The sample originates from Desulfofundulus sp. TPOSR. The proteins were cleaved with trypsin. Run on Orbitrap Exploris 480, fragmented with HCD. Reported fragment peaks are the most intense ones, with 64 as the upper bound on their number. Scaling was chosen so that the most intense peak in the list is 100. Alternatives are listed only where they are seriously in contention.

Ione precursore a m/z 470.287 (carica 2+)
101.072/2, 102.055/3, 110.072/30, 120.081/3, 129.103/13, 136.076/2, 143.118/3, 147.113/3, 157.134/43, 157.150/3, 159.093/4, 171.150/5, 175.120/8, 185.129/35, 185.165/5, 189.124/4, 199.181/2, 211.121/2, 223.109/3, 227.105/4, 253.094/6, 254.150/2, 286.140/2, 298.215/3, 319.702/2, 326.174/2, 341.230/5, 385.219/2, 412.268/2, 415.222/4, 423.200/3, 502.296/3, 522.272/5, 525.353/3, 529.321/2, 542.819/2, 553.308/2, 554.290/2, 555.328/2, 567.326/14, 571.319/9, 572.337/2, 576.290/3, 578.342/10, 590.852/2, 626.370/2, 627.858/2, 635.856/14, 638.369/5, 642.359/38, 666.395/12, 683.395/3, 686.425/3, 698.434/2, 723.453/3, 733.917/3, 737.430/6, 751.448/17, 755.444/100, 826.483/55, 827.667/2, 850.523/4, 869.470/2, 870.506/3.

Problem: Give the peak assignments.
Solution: 755.444: y7, 826.483: y8, 157.134: a2, 642.359: y6, 185.129: b2, 751.448: b7, 571.319: y5, 737.430: y7-H2O, 341.230: LAR internal, 227.105: PE internal, 415.222: y4, 189.124: y2, 850.523: b8, 298.215: b3, 525.353: b5, 102.055: E immonium, 723.453: a7, 412.268: ALAR internal, 326.174: PEV internal, 553.308: y5-H2O, 554.290: y5-NH3

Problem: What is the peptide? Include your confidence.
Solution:
1) LALARPEVA - 0.99

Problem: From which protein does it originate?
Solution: DNA mismatch repair protein MutL (mutL, A0A1M6BMI6, Desulfofundulus thermosubterraneus), residues 178 to 186.

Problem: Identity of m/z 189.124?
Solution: The signal at m/z 189.124 corresponds to y2, namely the last 2 residues (VA), charge 1+.

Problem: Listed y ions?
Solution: y2, y4, y5, y6, y7 and y8.